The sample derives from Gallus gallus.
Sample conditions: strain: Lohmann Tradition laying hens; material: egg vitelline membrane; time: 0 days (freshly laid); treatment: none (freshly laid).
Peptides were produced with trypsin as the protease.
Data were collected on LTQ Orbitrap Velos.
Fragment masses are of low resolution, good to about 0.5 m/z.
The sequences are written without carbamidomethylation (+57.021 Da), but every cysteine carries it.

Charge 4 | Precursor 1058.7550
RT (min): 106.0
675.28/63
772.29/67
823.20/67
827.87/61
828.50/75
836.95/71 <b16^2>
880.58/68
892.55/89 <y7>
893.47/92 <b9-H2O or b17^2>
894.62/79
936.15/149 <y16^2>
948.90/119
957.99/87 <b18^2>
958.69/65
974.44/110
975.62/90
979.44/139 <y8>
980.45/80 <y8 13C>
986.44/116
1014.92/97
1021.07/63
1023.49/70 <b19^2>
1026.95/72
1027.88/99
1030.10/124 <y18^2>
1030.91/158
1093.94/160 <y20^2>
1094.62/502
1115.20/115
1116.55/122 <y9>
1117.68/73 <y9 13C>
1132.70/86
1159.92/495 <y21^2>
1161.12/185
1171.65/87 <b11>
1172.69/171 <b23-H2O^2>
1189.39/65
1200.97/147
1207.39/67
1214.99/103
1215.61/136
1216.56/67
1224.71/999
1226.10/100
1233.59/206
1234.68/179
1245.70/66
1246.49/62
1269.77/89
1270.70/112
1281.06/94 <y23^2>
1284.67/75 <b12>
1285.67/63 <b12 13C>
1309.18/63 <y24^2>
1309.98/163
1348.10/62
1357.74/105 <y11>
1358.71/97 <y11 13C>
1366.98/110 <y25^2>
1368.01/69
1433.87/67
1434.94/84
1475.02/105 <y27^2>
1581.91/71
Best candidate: ISQAVHGAFMELSEDGIEMAGSTGVIEDIKHSPESEQFR
P(correct): 90%
Modifications: none | Elemental formula: C181H283N49O64S2 | Mass error: +1.7 ppm | Matched intensity: 34% | Backbone bonds with an ion: 13 of 38 | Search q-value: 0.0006 | Observed mass: 4230.991 Da